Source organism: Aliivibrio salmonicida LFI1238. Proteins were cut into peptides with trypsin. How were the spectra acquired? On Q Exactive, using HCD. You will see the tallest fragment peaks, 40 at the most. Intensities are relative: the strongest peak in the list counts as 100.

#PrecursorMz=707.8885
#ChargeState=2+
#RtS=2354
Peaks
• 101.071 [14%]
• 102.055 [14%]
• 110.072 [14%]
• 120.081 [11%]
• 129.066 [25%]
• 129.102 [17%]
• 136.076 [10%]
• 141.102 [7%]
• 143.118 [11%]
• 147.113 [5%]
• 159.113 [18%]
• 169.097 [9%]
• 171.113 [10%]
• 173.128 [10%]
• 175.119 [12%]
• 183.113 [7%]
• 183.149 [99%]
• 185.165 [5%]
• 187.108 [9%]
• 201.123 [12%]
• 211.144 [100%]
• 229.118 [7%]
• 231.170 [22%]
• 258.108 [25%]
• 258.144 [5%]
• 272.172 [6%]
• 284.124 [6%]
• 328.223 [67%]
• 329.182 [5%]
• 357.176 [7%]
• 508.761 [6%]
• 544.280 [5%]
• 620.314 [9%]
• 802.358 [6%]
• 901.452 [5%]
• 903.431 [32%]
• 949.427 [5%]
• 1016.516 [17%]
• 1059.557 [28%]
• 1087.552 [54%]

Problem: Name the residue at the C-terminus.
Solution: V = valine.

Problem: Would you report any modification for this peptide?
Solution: No, none to report.

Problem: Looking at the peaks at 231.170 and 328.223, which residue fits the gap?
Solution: They sit 97.053 apart, and that matches proline (P) (residue mass 97.053).

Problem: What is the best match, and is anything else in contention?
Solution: SVNYRPADLAPLV
Probability correct: 99%

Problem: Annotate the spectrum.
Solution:
136.076,Y immonium
159.113,a2
169.097,b2-H2O
187.108,b2
231.170,y2
284.124,b3-NH3
328.223,y3
508.761,b9++
544.280,b10++
620.314,b5
903.431,b8
1016.516,b9
1059.557,a10
1087.552,b10

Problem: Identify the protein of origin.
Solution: SAM-dependent methyltransferase (VSAL_II1103, B6EPZ1), residues 178 to 190.

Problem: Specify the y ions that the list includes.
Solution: y2 and y3.